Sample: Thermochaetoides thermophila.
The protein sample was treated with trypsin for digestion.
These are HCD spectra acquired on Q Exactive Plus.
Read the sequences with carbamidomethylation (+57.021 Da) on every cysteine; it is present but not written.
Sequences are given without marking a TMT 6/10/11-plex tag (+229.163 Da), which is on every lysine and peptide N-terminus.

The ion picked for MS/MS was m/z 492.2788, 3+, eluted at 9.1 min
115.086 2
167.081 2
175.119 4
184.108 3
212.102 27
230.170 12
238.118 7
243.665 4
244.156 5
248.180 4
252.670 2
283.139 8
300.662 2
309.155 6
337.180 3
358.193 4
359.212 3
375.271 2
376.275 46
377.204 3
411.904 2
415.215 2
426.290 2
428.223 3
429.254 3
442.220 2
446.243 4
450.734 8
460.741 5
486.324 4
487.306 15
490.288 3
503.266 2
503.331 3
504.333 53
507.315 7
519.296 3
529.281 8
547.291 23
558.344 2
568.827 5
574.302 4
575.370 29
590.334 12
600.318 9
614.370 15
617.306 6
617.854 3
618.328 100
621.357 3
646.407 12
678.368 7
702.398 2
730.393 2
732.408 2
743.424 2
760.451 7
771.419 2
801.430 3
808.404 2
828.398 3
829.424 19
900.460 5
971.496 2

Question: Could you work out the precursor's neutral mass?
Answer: From (m/z − 1.00728) × 3 we get 1473.815 Da.

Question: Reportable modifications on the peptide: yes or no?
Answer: No modifications to list.

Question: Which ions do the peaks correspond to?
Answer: 376.275 = y1, 504.333 = y2, 252.670 = y2^2, 575.370 = y3, 359.212 = b1, 446.243 = b2, 574.302 = b3, 900.460 = b6, 971.496 = b7, 486.324 = y2-H2O, 487.306 = y2-NH3, 244.156 = y2-NH3^2, 558.344 = y3-NH3, 230.170 = tag ion

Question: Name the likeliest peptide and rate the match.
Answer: ESQQTPAQK (98%)

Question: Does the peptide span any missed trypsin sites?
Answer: Count: 0.

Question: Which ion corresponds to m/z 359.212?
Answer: At m/z 359.212: b1, corresponding to the first residue (E), charge 1+.